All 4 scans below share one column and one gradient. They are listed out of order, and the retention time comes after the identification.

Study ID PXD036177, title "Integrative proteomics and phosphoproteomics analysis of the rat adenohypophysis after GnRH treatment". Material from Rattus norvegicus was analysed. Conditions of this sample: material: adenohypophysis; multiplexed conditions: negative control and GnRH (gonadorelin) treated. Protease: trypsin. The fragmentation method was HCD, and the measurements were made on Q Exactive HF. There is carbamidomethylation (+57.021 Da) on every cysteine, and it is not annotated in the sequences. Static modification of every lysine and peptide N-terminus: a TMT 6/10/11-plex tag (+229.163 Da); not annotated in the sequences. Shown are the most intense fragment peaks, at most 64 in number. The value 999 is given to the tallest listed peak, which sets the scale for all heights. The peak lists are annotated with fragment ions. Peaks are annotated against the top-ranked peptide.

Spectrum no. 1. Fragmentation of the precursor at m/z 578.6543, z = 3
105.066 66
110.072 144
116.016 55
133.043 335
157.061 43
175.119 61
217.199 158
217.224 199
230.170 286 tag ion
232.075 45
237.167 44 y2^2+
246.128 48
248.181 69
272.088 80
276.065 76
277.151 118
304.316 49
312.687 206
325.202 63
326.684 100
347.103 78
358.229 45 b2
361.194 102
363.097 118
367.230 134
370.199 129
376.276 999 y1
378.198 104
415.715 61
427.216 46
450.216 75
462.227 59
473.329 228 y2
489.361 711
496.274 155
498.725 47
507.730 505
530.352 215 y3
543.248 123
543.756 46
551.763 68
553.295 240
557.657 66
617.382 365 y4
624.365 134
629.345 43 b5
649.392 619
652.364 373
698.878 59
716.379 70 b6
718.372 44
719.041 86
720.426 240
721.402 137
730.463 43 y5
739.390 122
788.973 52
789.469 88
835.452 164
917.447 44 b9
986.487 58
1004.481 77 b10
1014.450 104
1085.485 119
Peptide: GAPSSSGGSSISGPK [confident, 99%]
Another precursor seems to contribute: HEGVSCDACLK/3 at m/z 578.63, with y2 at 489.36 | b2 at 496.27 | b3 at 553.30 | y3 at 649.39 | b4 at 652.36 | y4 at 720.43 | b5 at 739.39 | y5 at 835.45 | b7 at 1014.45 | b8 at 1085.49
Elution time: 19.6 minutes

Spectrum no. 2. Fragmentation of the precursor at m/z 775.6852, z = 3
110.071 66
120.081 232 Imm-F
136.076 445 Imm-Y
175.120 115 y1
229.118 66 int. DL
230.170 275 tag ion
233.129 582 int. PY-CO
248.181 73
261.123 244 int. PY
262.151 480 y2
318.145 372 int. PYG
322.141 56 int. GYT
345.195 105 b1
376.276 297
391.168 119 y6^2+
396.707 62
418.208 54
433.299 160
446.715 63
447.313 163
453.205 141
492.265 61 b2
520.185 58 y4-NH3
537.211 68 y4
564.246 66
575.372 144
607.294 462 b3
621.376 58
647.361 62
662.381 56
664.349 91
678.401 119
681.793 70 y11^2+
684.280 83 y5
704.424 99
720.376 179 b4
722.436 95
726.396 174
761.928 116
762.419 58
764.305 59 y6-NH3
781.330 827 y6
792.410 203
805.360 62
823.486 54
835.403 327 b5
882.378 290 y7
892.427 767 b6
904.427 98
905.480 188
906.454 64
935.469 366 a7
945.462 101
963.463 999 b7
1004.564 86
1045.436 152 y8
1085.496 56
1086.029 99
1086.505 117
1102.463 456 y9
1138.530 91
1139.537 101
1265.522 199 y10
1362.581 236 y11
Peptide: DFDLDGAPYGYTPFCDSR [confident, 99%]
Elution time: 47.8 minutes

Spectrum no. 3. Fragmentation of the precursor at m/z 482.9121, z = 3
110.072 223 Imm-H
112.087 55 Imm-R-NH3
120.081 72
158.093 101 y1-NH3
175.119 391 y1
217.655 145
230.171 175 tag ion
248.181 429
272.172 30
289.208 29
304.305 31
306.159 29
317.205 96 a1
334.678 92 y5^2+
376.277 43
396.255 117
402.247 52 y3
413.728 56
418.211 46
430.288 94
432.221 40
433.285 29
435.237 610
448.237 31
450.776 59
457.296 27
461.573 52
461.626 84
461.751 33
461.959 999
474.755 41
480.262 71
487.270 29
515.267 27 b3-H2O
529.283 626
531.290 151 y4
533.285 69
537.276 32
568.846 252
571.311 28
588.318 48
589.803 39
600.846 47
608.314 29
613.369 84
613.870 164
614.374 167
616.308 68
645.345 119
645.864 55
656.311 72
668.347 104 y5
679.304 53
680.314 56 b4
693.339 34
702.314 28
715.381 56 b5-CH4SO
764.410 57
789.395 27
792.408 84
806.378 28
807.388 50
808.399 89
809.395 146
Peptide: DTSM[Oxidation]VHELNR [confident, 99%]
Elution time: 13.5 minutes

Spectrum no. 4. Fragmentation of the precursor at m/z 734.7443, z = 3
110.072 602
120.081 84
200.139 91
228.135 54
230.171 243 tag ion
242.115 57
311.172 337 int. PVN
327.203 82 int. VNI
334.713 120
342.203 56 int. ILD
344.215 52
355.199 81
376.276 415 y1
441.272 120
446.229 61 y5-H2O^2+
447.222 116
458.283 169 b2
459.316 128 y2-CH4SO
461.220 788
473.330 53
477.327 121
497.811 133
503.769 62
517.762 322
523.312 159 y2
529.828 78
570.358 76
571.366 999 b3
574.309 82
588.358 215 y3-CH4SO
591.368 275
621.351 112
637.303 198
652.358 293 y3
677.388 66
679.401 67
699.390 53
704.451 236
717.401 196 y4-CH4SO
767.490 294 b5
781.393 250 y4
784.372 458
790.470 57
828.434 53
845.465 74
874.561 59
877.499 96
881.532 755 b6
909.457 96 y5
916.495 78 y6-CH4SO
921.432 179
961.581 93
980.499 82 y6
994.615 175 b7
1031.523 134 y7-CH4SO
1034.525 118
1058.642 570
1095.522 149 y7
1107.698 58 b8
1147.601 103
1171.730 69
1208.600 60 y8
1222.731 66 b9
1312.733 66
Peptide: EVIPVNILDAQEEM[Oxidation]K [confident, 99%]
Elution time: 47.9 minutes